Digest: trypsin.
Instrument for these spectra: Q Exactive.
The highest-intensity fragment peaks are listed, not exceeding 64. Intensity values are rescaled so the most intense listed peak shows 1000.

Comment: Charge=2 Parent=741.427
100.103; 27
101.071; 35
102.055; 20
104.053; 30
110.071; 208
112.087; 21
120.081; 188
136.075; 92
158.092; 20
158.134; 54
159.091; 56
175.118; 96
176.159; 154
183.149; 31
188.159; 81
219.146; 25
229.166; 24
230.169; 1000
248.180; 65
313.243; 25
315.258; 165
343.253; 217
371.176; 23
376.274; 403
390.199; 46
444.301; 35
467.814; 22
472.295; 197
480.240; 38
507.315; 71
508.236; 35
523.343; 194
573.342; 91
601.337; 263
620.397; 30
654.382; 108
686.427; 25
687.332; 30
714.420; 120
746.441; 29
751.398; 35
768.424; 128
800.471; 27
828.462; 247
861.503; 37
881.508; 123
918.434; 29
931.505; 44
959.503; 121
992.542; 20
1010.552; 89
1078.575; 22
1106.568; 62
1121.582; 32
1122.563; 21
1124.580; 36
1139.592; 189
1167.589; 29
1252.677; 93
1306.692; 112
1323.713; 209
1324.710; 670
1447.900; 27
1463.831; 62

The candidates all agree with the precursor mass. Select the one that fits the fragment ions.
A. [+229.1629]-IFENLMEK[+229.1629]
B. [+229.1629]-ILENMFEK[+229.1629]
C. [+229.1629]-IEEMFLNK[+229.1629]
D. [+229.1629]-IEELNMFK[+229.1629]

D, namely [+229.1629]-IEELNMFK[+229.1629].

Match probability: 99%
Fragment ions: immonium E = 102.055, immonium M = 104.053, immonium F = 120.081, tag ion = 230.169, a1+ = 315.258, b1+ = 343.253, y1+ = 376.274, a2+ = 444.301, b2+ = 472.295, y2+ = 523.343, a3+ = 573.342, b3+ = 601.337, y3+ = 654.382, a4+ = 686.427, b4+ = 714.420, y4-NH3+ = 751.398, y4+ = 768.424, a5+ = 800.471, b5+ = 828.462, y5+ = 881.508, a6+ = 931.505, b6+ = 959.503, y6-H2O+ = 992.542, y6+ = 1010.552, a7+ = 1078.575, b7+ = 1106.568, y7-H2O+ = 1121.582, y7-NH3+ = 1122.563, y7+ = 1139.592